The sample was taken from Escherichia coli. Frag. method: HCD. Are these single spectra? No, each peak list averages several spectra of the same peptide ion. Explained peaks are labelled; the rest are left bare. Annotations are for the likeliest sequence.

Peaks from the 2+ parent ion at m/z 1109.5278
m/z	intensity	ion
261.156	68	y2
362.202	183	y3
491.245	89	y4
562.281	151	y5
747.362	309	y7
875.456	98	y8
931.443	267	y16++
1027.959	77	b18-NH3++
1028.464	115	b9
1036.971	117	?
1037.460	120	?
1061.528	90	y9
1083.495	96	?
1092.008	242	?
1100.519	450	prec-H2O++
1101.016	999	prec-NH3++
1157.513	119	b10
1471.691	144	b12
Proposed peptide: QLDNGQSREEWKGQAETNK
Confidence: 0.99
PTMs: none
Calculated monoisotopic mass: 2217.0410 Da
Protein match: Aspartate-semialdehyde dehydrogenase (asd, P0A9Q9)
Organism: Escherichia coli
Order not fixed by the main ion series: Q1-D3, N4-E9, G13-Q14, N18-K19